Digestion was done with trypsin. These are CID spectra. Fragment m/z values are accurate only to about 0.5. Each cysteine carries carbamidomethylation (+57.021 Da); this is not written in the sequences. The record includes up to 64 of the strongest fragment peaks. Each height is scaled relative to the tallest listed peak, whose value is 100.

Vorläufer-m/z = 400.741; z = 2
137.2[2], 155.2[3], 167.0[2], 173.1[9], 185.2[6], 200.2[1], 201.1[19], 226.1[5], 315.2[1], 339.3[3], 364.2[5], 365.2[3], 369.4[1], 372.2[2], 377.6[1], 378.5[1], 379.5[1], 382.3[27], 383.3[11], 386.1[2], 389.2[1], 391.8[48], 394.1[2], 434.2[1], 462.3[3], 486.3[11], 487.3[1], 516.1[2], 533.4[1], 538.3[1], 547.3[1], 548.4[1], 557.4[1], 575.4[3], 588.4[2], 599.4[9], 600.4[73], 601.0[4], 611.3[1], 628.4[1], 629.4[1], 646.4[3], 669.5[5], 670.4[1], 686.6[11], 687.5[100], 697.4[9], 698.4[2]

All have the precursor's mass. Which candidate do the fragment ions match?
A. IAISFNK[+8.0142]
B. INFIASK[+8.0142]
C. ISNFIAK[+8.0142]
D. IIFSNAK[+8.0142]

Option C.

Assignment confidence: confident
Peak labels:
155.2	y1
173.1	a2
201.1	b2
226.1	y2
339.3	y3
391.8	prec-H2O++
462.3	b4
486.3	y4
487.3	y4 isotope
575.4	b5
600.4	y5
646.4	b6
669.5	y6-H2O
687.5	y6